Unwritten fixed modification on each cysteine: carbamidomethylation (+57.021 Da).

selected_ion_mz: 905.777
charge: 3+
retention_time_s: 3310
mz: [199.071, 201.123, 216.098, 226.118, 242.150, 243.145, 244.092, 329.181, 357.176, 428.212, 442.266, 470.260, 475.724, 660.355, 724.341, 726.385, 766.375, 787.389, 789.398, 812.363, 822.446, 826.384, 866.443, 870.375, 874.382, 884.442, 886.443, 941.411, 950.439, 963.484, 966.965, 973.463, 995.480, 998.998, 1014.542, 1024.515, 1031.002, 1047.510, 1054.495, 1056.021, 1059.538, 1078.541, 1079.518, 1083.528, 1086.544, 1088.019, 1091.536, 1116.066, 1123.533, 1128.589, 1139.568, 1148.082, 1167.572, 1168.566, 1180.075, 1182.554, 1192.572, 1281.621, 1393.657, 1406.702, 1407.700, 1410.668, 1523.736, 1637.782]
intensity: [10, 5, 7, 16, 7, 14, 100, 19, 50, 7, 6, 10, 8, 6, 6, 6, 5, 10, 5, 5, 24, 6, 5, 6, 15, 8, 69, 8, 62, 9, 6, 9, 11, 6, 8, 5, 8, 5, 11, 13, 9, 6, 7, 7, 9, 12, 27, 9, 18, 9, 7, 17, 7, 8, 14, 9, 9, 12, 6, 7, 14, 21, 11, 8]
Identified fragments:
724.341,y6+
950.439,y8+
475.724,y8++
1078.541,y9+
1192.572,y10+
966.965,y16++
995.480,y17++
1031.002,y18++
1088.019,y19++
1123.533,y20++
1180.075,y21++
244.092,b3+
357.176,b4+
470.260,b5+
726.385,b8+
1182.554,b12+
1281.621,b13+
1410.668,b14+
1523.736,b15+
1637.782,b16+
886.443,y8-CH4SO+
1014.542,y9-CH4SO+
963.484,y17-CH4SO++
998.998,y18-CH4SO++
1056.021,y19-CH4SO++
1079.518,y19-NH3++
1091.536,y20-CH4SO++
1148.082,y21-CH4SO++
766.375,b9-NH3+
1393.657,b14-NH3+
216.098,a3+
329.181,a4+
442.266,a5+
884.442,p-CH4SO+++
242.150,internal GAI
243.145,internal NK
Rank 1: DGAILANAGHFDVEINKPELM[+15.9949]AM[+15.9949]AR
ID confidence: almost certain
PTMs: oxidation on M21 and oxidation on M23
Formula: C116H187N33O38S2
Calculated mass: 2714.3156 Da
Intensity explained: 72%
Bond coverage: 14 of 24
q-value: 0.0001
Measured neutral mass: 2714.309 Da

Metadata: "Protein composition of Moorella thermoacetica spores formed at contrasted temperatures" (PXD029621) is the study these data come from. Sample origin: Moorella thermoacetica ATCC 39073. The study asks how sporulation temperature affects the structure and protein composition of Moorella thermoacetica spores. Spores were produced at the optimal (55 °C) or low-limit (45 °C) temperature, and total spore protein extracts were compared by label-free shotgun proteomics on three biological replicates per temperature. Sample details: strain: ATCC 39073; material: spores; treatment: sporulation at 55 °C; medium: meat liver agar; extract: total spore protein extract. Digestion of the proteins employed trypsin. Mass spectrometer: Exactive Plus. Fragmentation method: HCD.